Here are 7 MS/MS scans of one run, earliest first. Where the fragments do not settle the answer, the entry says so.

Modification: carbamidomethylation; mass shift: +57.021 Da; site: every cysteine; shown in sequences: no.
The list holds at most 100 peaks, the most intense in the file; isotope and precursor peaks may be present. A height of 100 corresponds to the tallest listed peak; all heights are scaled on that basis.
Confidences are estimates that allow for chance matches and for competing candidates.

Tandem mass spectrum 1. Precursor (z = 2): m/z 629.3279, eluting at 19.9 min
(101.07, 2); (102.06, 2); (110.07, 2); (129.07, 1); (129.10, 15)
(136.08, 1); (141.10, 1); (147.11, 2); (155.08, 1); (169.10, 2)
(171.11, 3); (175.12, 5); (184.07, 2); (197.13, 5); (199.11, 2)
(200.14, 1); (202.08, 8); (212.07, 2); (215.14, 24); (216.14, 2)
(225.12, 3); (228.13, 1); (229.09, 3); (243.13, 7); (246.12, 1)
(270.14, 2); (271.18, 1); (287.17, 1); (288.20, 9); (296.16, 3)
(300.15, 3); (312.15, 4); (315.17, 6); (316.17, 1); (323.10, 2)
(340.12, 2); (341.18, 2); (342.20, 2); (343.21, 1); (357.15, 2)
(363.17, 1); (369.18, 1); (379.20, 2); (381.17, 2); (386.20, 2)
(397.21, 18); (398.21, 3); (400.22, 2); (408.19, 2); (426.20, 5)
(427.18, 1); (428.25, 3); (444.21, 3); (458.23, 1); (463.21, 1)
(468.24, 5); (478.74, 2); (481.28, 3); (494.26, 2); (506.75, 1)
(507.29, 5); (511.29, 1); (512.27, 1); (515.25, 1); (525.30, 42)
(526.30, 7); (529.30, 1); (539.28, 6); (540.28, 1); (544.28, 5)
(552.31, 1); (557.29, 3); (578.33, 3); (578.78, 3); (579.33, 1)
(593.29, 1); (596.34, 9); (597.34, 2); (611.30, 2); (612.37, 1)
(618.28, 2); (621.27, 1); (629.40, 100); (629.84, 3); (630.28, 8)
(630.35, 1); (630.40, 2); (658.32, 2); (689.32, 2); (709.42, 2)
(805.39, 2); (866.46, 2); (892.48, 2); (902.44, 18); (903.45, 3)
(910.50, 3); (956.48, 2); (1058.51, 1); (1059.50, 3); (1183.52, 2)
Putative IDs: not identified

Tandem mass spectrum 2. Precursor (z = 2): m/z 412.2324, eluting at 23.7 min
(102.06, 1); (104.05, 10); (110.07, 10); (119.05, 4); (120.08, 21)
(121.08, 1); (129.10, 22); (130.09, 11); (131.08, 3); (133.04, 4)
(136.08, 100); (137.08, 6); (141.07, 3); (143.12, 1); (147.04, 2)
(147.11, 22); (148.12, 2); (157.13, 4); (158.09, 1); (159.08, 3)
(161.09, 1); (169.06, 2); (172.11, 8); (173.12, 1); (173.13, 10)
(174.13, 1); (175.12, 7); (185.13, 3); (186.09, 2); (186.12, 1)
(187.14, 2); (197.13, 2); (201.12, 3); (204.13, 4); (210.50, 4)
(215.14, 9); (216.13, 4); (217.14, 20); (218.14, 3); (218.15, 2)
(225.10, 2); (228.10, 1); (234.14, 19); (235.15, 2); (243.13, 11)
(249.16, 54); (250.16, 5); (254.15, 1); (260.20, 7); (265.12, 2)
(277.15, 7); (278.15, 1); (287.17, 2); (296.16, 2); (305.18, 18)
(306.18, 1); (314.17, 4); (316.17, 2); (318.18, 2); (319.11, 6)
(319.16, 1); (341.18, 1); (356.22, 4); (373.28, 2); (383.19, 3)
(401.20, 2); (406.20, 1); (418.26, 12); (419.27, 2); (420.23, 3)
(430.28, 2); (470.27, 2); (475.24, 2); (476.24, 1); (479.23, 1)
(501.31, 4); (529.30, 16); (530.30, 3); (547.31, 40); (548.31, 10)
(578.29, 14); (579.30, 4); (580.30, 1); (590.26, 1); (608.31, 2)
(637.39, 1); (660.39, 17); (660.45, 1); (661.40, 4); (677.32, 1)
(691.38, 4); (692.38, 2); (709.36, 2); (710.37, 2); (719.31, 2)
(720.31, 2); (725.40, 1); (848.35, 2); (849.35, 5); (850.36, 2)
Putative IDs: {"IYEISAK": 0.75}
Ions assigned: 102.06 (imm E), 129.10 (y1-18), 130.09 (y1-17), 131.08 (SA-28 internal), 136.08 (imm Y), 137.08 (imm Y+i), 141.07 (SA-18 internal), 147.11 (y1), 148.12 (y1+i), 159.08 (SA internal), 201.12 (y2-17), 215.14 (EI-28 internal), 218.15 (y2), 243.13 (EI internal), 249.16 (a2), 250.16 (a2+i), 277.15 (b2), 278.15 (b2+i), 287.17 (y3-18), 305.18 (y3), 306.18 (y3+i), 401.20 (EISA internal), 406.20 (b3), 418.26 (y4), 419.27 (y4+i), 529.30 (y5-18), 530.30 (y5-18+i), 547.31 (y5), 548.31 (y5+i)
Likely co-fragmented peptide: IASLEEDYHR, charge 3, m/z 411.54; its peaks: 175.12 (y1), 185.13 (b2), 475.24 (y3), 590.26 (y4), 719.31 (y5), 848.35 (y6)

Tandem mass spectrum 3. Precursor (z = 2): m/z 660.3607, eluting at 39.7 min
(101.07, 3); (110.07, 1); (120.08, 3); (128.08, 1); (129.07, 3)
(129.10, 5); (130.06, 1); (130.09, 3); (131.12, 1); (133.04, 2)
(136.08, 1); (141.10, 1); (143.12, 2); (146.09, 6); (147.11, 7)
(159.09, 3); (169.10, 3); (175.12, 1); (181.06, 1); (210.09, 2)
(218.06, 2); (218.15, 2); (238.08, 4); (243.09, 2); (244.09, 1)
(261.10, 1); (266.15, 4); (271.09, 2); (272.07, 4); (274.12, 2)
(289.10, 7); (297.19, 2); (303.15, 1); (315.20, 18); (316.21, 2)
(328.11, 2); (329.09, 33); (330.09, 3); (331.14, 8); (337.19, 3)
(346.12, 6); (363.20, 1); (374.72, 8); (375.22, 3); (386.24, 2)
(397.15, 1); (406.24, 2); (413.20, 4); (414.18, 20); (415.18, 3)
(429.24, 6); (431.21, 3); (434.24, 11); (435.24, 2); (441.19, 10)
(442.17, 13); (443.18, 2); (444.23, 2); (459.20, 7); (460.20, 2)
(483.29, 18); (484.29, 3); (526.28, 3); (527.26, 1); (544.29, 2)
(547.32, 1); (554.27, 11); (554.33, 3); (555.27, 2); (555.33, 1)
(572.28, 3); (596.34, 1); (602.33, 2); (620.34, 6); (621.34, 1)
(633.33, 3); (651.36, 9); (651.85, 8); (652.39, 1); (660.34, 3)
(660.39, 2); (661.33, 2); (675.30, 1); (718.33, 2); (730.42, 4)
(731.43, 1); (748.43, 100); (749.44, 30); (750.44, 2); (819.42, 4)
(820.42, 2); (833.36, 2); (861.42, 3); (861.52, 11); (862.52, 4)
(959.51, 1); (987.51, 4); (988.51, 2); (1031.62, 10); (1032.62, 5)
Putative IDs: no peptide assigned

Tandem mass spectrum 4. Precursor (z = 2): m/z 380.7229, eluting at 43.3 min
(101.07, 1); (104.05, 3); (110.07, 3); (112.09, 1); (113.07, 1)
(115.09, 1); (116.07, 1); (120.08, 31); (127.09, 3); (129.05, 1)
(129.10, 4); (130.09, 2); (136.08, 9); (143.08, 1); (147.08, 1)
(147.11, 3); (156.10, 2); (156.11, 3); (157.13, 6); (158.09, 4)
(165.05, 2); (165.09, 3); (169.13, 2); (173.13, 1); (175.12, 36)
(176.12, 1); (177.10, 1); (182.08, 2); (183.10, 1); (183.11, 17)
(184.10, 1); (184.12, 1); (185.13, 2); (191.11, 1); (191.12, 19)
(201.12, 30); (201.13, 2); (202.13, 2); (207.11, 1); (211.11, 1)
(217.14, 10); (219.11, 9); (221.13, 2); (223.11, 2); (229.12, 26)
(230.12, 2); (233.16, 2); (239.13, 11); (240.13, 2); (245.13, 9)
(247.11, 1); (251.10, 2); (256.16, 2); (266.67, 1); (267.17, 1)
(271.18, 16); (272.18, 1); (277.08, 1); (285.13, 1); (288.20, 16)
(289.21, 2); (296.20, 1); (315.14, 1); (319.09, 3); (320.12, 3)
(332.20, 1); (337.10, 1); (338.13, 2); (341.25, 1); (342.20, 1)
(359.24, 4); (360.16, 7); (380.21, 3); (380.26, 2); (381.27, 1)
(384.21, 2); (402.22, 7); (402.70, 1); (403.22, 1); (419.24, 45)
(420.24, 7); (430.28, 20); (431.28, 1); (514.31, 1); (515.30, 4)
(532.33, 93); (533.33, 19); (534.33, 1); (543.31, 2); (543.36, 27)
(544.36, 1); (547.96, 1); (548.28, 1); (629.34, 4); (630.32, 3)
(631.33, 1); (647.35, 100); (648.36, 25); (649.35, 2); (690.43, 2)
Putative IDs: no reliable match
A peptide near this m/z would explain some peaks: AFLAALR, charge 2, m/z 381.24; its peaks: 175.12 (y1), 219.11 (b2), 288.20 (y2), 332.20 (b3), 359.24 (y3), 430.28 (y4), 543.36 (y5), 690.43 (y6)

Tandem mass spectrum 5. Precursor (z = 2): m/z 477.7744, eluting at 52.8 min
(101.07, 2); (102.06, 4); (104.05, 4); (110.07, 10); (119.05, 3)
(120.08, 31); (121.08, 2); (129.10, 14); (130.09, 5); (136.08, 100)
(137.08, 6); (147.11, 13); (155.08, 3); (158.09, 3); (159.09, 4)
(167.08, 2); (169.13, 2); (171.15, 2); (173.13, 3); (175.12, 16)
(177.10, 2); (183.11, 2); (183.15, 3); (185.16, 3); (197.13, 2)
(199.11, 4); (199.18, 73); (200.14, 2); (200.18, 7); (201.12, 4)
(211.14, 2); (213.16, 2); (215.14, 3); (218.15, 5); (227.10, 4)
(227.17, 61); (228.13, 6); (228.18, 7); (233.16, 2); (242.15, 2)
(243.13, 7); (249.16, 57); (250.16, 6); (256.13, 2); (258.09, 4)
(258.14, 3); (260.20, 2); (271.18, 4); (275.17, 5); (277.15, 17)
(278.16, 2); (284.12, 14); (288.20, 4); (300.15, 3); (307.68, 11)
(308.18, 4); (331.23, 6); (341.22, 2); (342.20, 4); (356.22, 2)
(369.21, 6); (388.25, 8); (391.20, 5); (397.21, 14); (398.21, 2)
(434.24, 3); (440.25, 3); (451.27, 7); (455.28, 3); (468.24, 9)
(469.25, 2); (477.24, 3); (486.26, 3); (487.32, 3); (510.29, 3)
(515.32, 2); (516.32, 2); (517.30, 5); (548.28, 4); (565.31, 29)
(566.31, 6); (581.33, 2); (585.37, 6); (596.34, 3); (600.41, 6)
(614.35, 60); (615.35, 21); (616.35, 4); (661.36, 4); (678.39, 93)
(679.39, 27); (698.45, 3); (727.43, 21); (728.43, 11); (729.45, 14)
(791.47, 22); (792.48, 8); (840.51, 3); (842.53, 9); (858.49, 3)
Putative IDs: {"YILNYLR": 0.50, "YLLNYLR": 0.45}
Ions assigned (best match): 136.08 (imm Y), 137.08 (imm Y+i), 158.09 (y1-17), 175.12 (y1), 249.16 (a2), 250.16 (a2+i), 271.18 (y2-17), 277.15 (b2), 278.16 (b2+i), 288.20 (y2), 341.22 (ILN internal), 391.20 (LNY internal), 434.24 (y3-17), 451.27 (y3), 548.28 (y4-17), 565.31 (y4), 566.31 (y4+i), 661.36 (y5-17), 678.39 (y5), 679.39 (y5+i), 791.47 (y6), 792.48 (y6+i)

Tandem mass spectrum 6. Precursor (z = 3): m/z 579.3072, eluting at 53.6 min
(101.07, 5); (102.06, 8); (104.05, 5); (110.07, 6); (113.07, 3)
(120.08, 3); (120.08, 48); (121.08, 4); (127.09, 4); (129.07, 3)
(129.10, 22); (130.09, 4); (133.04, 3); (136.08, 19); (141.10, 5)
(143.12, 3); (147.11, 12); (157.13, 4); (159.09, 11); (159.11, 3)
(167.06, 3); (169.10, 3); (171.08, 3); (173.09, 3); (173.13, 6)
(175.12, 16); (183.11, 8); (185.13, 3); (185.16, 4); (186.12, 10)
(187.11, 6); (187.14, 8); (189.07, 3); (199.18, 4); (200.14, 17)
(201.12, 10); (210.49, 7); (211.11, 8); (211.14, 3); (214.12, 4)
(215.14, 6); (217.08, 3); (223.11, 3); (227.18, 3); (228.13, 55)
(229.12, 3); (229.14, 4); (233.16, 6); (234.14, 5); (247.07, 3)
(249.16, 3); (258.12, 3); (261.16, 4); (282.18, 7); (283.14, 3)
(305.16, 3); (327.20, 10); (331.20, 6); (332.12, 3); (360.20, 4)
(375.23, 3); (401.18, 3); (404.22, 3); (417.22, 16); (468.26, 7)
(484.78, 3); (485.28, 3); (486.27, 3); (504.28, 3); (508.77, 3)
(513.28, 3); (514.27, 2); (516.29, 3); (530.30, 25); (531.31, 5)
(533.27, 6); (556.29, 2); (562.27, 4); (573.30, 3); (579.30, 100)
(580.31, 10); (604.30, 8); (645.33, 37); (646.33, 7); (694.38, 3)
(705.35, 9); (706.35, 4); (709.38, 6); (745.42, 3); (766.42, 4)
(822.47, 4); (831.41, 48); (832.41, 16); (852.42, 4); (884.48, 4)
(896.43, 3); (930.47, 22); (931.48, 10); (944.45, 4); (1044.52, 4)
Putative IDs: {"KMLPTLEAFTAETQR": 0.85}
Ions assigned: 101.07 (imm Q), 102.06 (imm E), 104.05 (imm M), 120.08 (imm F), 121.08 (imm F+i), 175.12 (y1), 404.22 (y3), 533.27 (y4), 573.30 (parent-18^3), 579.30 (parent^3), 604.30 (y5), 705.35 (y6), 706.35 (y6+i), 852.42 (y7), 884.48 (b8)

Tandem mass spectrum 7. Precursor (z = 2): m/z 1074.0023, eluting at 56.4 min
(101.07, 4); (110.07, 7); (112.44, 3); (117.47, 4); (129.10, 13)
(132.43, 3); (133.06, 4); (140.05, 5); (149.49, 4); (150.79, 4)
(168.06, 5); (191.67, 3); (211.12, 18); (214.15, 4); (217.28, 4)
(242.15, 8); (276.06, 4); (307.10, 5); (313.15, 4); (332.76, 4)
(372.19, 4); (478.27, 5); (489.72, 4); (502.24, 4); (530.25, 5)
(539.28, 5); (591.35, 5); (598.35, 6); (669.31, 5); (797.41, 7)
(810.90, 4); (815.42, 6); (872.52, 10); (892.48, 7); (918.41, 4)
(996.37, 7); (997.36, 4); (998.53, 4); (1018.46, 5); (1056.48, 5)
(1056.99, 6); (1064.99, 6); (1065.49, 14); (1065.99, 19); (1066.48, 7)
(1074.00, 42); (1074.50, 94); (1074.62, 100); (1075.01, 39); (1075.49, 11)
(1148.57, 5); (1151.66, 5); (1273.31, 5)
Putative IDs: unassigned

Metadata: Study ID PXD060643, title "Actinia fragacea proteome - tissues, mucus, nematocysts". Origin (species): Actinia fragacea. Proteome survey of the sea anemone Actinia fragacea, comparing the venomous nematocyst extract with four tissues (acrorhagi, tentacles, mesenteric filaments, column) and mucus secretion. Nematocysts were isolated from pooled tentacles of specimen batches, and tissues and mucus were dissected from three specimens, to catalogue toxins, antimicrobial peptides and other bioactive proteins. SDT lysis with sonication (tissues homogenised), FASP with trypsin digestion, C18 desalting; nano-LC-MS/MS on PepMap C18 column, Q Exactive HF, positive mode, data-dependent top-15 acquisition. Conditions of this sample: material: nematocysts; extract: SDT buffer protein extract, trypsin digest. The protease here was trypsin. Acquired on Q Exactive HF.